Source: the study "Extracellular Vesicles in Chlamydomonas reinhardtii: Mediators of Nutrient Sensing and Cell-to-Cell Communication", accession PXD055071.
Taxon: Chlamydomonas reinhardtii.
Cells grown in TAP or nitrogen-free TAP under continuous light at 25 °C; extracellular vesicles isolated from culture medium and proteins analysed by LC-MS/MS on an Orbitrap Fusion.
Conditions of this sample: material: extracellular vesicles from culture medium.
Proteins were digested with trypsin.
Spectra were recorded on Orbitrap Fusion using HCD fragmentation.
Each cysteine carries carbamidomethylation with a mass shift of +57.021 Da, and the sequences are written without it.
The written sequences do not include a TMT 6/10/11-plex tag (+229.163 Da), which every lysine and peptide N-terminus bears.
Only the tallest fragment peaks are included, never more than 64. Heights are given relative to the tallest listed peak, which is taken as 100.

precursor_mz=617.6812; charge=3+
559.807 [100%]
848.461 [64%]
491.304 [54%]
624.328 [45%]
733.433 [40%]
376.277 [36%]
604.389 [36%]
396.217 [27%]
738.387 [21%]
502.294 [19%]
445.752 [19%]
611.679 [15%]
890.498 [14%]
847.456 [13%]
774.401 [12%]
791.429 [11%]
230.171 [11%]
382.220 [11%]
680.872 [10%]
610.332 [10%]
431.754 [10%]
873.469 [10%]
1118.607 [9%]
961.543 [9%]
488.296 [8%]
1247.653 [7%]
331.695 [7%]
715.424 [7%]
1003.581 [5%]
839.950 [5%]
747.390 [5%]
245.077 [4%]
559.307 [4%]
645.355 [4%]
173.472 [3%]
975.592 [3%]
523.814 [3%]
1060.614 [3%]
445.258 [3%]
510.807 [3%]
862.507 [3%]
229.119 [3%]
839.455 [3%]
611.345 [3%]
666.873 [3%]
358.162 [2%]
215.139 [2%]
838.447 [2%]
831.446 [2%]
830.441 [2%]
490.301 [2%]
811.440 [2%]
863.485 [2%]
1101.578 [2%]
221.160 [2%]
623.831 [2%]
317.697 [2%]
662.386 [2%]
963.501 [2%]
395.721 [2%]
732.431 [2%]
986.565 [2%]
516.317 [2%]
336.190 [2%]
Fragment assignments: 376.277 -> y1 +K, 491.304 -> y2 +D, 604.389 -> y3 +L, 733.433 -> y4 +E, 848.461 -> y5 +D, 961.543 -> y6 +L, 1060.614 -> y7 +V, 662.386 -> b3 +RFE, 331.695 -> b3 2+, 791.429 -> b4 +E, 396.217 -> b4 2+, 890.498 -> b5 +V, 445.752 -> b5 2+, 1003.581 -> b6 +L, 502.294 -> b6 2+, 1118.607 -> b7 +D, 559.807 -> b7 2+, 1247.653 -> b8 +E, 624.328 -> b8 2+, 680.872 -> b9 2+ +L, 738.387 -> b10 2+ +D, 715.424 -> y4-H2O, 830.441 -> y5-H2O, 516.317 -> b2-NH3, 645.355 -> b3-NH3, 774.401 -> b4-NH3, 873.469 -> b5-NH3, 1101.578 -> b7-NH3, 862.507 -> a5, 975.592 -> a6, 611.679 -> parent-H2O 3+, 229.119 -> internal-EV, 245.077 -> internal-DE, 358.162 -> internal-EEV, 230.171 -> intact tag, 831.446 -> y5-H2O 13C
Candidates: {"RFEEVLDELDK": "firm, 99%"}
Molecular formula: C77[13C]8H137N17[15N]2O26; Bonds covered: 8 of 10; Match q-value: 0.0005; Protein match: Intraflagellar transport protein 74 (IFT74, Q6RCE1); Residues whose order the peaks leave open: R1-E3